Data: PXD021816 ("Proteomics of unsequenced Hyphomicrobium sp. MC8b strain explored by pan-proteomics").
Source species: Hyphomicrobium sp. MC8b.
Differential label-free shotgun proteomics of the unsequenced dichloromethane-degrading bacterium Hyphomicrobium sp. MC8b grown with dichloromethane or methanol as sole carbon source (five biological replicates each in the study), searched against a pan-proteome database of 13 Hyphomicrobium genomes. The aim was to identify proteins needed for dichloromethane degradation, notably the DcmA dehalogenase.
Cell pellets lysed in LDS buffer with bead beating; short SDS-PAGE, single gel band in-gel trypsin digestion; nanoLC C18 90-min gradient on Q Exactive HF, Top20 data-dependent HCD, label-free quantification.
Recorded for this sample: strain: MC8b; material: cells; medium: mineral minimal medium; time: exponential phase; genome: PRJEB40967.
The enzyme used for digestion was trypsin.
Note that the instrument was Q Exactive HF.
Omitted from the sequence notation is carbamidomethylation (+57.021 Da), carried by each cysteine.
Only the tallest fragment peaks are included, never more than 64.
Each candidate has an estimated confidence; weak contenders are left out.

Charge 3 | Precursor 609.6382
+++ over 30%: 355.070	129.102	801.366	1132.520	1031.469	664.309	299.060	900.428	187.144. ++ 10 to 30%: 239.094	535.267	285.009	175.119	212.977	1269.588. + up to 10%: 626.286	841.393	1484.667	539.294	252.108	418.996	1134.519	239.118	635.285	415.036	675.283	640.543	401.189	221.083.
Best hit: KTITNHTMVHEQMTR
Estimated confidence: 0.99
PTMs: none
Monoisotopic mass: 1825.8927 Da
Precursor error: +0.0 ppm
Intensity explained: 47%
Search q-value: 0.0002
Observed mass: 1825.893 Da
Order not shown by the fragments: K1-I3, T4-N5, Q12-T14
Ion assignments: y1 = 175.119, internal NH = 252.108, y6(2+) = 401.189, y4 = 535.267, y10-H2O(2+) = 626.286, y10(2+) = 635.285, y5 = 664.309, y6 = 801.366, y14-NH3(2+) = 841.393, y7 = 900.428, y8 = 1031.469, y9 = 1132.520, y10 = 1269.588, y12 = 1484.667